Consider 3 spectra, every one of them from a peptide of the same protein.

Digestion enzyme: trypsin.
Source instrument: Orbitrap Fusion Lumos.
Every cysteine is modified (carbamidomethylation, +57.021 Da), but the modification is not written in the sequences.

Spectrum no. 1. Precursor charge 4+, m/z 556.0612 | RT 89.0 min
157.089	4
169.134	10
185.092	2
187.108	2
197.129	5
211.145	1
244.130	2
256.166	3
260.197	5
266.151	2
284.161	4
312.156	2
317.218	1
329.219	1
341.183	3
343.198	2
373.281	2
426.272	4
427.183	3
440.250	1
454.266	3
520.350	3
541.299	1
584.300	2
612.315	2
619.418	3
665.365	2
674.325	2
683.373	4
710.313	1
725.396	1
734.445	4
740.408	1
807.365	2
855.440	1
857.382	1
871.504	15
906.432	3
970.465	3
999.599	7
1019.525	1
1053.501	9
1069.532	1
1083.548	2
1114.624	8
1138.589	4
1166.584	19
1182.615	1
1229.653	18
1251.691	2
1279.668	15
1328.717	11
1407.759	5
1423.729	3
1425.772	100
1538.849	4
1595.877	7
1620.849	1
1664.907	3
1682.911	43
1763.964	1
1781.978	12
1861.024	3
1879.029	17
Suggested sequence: GVVSPVSGLPVDDKHDVFLLK - 0.99
Fragment assignments:
int. PV-28	169.134
int. SP	185.092
int. VS	187.108
int. PV	197.129
int. LP	211.145
int. DK	244.130
b3	256.166
y2	260.197
int. VSP-18	266.151
int. VSP	284.161
int. PVD	312.156
int. PVSG	341.183
b4	343.198
y3	373.281
int. PVDD	427.183
b5	440.250
int. PVSGL	454.266
y4	520.350
y5	619.418
b8-18	665.365
b8	683.373
y6	734.445
y7	871.504
y8	999.599
y9	1114.624
y10	1229.653
y11	1328.717
y12-18	1407.759
y12	1425.772
y13	1538.849
y14	1595.877
y15-18	1664.907
y15	1682.911
y16-18	1763.964
y16	1781.978
y17-18	1861.024
y17	1879.029

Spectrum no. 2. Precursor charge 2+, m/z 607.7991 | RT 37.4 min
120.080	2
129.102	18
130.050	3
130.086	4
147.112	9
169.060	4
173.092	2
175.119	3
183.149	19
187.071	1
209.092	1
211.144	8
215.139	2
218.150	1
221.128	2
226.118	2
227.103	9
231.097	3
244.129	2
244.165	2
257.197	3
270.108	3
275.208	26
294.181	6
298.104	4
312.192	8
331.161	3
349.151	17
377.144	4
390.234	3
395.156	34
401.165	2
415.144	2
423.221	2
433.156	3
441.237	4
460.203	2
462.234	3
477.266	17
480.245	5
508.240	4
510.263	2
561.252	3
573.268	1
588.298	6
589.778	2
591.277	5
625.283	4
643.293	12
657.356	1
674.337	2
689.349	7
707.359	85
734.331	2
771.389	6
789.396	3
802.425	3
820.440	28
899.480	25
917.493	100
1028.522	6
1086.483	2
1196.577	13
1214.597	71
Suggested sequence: [Gln->pyro-Glu]-QGEPLTESDKK - 0.99
Fragment assignments:
y1-18	129.102
y1-17	130.086
y1	147.112
b2	169.060
int. PL-28	183.149
int. GE	187.071
int. EP-18	209.092
int. PL	211.144
int. LT	215.139
int. EP	227.103
int. TE	231.097
int. DK	244.129
y2-18	257.197
a3	270.108
y2	275.208
int. PLT-18	294.181
b3	298.104
int. PLT	312.192
int. SDK	331.161
b4-18	377.144
y3	390.234
b4	395.156
int. TESD	433.156
int. EPLT	441.237
int. ESDK	460.203
y4	477.266
a5	480.245
b5	508.240
y5-18	588.298
b6-18	591.277
int. PLTESD	643.293
y6-18	689.349
y6	707.359
y7-18	802.425
y7	820.440
y8-18	899.480
y8	917.493
y9-18	1028.522

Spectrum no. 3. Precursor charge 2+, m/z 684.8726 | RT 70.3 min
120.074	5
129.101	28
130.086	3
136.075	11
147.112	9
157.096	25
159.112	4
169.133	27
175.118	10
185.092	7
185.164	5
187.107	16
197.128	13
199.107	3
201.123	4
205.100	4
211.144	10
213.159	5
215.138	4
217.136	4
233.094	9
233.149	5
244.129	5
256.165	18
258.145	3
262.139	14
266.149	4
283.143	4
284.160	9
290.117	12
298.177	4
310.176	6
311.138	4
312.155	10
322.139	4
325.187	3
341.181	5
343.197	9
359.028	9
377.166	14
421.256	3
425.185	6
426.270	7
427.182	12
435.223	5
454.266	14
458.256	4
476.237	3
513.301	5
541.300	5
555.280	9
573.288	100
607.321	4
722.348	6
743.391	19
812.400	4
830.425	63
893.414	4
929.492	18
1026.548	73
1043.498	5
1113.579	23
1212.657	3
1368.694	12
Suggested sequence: GVVSPVSGLPVDDK - 0.99
Fragment assignments:
a2	129.101
y1-17	130.086
y1	147.112
b2	157.096
int. VS-28	159.112
int. PV-28	169.133
int. SP	185.092
int. VS	187.107
int. PV	197.128
int. LP	211.144
y2-18	244.129
b3	256.165
int. SGL	258.145
y2	262.139
int. VSP-18	266.149
int. VSP	284.160
int. PVD	312.155
b4-18	325.187
int. PVSG	341.181
b4	343.197
y3	377.166
int. PVDD	427.182
int. PVSGL	454.266
y4	476.237
y5-18	555.280
y5	573.288
y7	743.391
y8	830.425
y9	929.492
y10	1026.548
y11	1113.579
y12	1212.657

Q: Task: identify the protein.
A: Uncharacterized protein (g.18179, A0A1B6FYU9, Cuerna arida).

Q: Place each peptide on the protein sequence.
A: QGEPLTESDKK (392-402), GVVSPVSGLPVDDK (440-453), GVVSPVSGLPVDDKHDVFLLK (440-460).

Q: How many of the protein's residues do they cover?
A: Out of 527 residues, 32; that is 6%.